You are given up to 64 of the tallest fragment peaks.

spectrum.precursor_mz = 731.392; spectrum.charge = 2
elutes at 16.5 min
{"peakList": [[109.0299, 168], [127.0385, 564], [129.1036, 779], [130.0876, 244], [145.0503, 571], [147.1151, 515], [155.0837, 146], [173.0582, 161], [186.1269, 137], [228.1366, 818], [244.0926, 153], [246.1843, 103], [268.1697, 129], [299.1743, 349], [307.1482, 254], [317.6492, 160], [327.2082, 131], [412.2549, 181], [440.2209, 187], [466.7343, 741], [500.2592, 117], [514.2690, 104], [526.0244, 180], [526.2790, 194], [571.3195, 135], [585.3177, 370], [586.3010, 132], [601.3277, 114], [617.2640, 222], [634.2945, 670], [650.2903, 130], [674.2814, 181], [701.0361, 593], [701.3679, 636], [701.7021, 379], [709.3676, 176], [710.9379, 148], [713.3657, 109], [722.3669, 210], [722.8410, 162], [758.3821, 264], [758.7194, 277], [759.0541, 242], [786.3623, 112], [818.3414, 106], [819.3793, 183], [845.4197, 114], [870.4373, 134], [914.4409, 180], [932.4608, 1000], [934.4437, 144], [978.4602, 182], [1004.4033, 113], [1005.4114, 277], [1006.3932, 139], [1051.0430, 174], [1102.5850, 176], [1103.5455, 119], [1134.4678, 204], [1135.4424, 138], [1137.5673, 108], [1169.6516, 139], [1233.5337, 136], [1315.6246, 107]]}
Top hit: IREDEGAVASSTVK
P(correct): 0.90
Alternative assignments: none in contention
Modifications: none; Molecular formula: C60H104N18O24; Monoisotopic mass: 1460.7471 Da; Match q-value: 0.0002; Protein match: CXXC-type zinc finger protein 1 (CXXC1, Q9P0U4); Location: 254-267; Precursor neutral mass: 1460.769 Da
Explained peaks:
- y1, 147.1151
- y2, 246.1843
- b4, 514.2690
- b8, 870.4373
- y1-H2O, 129.1036
- y1-NH3, 130.0876

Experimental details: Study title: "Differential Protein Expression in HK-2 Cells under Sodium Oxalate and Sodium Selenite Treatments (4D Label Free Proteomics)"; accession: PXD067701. organism=Homo sapiens. Sample conditions: strain: HK-2; material: cells. The proteins were cleaved with trypsin. Which instrument and fragmentation? Q Exactive and HCD.